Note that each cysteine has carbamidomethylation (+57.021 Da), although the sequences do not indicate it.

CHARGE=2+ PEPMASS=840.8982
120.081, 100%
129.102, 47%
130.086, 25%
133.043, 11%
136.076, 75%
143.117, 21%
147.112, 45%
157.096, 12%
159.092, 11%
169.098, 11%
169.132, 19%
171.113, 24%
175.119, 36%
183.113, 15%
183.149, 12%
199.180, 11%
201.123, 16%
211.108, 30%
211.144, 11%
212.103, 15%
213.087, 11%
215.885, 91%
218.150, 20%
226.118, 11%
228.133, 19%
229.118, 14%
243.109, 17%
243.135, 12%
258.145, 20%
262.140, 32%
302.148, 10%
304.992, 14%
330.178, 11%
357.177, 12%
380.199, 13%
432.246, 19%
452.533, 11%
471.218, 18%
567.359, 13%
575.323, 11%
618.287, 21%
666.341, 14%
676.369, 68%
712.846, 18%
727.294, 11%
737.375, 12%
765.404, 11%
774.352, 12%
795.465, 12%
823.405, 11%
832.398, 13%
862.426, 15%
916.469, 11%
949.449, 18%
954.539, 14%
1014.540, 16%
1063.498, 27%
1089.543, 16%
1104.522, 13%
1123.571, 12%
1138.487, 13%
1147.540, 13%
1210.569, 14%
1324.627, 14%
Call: (+42.01)-SVQNFNSADPFAVDK (secure, 99%)
Modified residues: acetylation on the N-terminus
Intensity explained: 42%
Bonds covered: 10 of 14
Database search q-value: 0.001
Precursor neutral mass: 1679.782 Da
Ions assigned: 120.08 is Imm-F, 129.10 is y1-18, 130.09 is y1-17, 147.11 is y1, 201.12 is a2, 211.11 is b2-18, 229.12 is b2, 262.14 is y2, 357.18 is b3, 432.25 is y4, 471.22 is b4, 618.29 is b5, 676.37 is y6, 774.35 is y7-17, 832.40 is precursor-17^2+, 862.43 is y8, 949.45 is y9, 1063.50 is y10, 1210.57 is y11, 1324.63 is y12

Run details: Protein cleavage by trypsin. Peptides were fragmented with HCD and the spectra were recorded on Q Exactive HF-X.